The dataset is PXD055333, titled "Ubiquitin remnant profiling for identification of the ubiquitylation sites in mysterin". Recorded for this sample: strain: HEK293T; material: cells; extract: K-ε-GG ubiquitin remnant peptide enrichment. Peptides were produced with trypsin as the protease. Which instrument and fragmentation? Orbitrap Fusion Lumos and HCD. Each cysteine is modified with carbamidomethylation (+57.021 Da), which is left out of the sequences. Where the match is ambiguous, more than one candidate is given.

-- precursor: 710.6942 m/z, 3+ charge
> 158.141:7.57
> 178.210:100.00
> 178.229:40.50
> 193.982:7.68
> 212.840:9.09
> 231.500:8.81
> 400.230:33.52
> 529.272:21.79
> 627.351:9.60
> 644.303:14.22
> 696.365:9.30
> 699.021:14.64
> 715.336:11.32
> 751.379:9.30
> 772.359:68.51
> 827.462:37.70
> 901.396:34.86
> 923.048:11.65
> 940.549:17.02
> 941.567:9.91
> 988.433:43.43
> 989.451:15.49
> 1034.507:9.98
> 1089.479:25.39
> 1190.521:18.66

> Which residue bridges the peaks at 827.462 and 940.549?
It works out to 113.087, which fits leucine or isoleucine (L/I) (residue mass 113.084).

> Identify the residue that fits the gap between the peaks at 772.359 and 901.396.
The residue mass of glutamate (E) is 129.043, which matches the gap of 129.037.

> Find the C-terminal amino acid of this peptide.
Arginine (R).

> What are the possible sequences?
K[GG]DGLVSLLTTSEGADEPQR (confidence 99%)

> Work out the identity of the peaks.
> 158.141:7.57 ?
> 178.210:100.00 ?
> 178.229:40.50 ?
> 193.982:7.68 ?
> 212.840:9.09 ?
> 231.500:8.81 ?
> 400.230:33.52 y3
> 529.272:21.79 y4
> 627.351:9.60 b5
> 644.303:14.22 y5
> 696.365:9.30 b6-H2O
> 699.021:14.64 ?
> 715.336:11.32 y6
> 751.379:9.30 ?
> 772.359:68.51 y7
> 827.462:37.70 b7
> 901.396:34.86 y8
> 923.048:11.65 ?
> 940.549:17.02 b8
> 941.567:9.91 ?
> 988.433:43.43 y9
> 989.451:15.49 ?
> 1034.507:9.98 ?
> 1089.479:25.39 y10
> 1190.521:18.66 y11